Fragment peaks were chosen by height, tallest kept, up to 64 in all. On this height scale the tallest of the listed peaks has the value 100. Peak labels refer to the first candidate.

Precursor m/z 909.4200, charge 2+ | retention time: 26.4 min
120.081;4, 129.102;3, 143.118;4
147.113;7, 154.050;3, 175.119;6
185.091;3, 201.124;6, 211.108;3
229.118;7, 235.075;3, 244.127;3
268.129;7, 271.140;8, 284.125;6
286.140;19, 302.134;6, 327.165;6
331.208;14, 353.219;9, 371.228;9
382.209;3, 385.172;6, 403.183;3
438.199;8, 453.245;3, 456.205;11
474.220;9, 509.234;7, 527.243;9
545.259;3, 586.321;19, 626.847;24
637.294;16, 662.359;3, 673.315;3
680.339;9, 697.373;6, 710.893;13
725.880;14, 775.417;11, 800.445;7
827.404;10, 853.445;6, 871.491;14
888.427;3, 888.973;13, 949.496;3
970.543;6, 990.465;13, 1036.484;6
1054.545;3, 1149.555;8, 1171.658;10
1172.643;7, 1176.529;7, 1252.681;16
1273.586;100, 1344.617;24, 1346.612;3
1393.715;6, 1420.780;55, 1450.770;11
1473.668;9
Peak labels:
y1 +R	175.119
y3 +GV	331.208
y6 +FSD	680.339
y7 +F	827.404
y8 +Y	990.465
y10 +GE	1176.529
y11 +P	1273.586
y11++	637.294
y12 +A	1344.617
y13 +E	1473.668
b3 +AAT	244.127
b5 +TE	474.220
b6 +A	545.259
b4-H2O	327.165
b5-H2O	456.205
b6-H2O	527.243
internal PGE	284.125
internal TEA	302.134
internal ATTE	403.183
immonium F	120.081
Possible peptides:
- AATTEAPGEYFFSDGVR (99%)
Monoisotopic mass: 1816.8268 Da; Mass error: -0.7 ppm; Bond coverage: 10 of 16; Organism: Homo sapiens; Precursor neutral mass: 1816.825 Da; Order not shown by the fragments: A1-T3, G8-E9, F12-D14, G15-V16

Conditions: Taxon: Homo sapiens. Recorded for this sample: run type: fraction series; strain: HEK293; material: cells; fraction: 06. Note that fragmentation was by HCD.